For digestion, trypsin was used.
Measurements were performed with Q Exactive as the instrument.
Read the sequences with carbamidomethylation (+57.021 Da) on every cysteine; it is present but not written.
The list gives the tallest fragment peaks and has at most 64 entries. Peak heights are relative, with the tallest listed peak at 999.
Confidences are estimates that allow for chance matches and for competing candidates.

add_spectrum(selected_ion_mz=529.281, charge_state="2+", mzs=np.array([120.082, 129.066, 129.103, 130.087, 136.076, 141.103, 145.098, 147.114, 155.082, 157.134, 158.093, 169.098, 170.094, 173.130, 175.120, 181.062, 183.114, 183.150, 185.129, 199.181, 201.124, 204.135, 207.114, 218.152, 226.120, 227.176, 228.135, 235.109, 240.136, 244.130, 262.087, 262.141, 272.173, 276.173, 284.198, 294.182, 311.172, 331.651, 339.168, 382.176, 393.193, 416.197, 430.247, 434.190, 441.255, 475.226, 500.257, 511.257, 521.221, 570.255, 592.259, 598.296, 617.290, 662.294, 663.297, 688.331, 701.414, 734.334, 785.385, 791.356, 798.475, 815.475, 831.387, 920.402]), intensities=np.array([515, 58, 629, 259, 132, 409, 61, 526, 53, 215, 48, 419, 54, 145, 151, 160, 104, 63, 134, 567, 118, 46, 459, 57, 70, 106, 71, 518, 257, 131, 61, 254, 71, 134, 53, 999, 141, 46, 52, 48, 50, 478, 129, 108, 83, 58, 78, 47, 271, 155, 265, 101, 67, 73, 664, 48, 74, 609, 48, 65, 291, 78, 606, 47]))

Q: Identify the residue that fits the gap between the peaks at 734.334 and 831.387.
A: The spacing comes out at 97.053. That corresponds to proline (P), residue mass 97.053.

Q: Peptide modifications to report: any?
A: Yes, this peptide carries formylation on S10.

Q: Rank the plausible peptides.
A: LIPAAASGDS[Formyl]K (very likely)

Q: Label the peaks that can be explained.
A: 129.10 y1-H2O; 130.09 y1-NH3; 147.11 y1; 199.18 a2; 227.18 b2; 240.14 PAA internal; 244.13 y2-H2O; 262.14 y2; 311.17 PAAA internal; 416.20 y9(2+); 434.19 y4; 521.22 y5; 592.26 y6; 663.30 y7; 734.33 y8; 831.39 y9

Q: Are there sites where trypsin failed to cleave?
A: Zero missed sites.

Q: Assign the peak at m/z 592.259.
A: The ion y6 accounts for m/z 592.259: the last 6 residues (ASGDSK), charge 1+.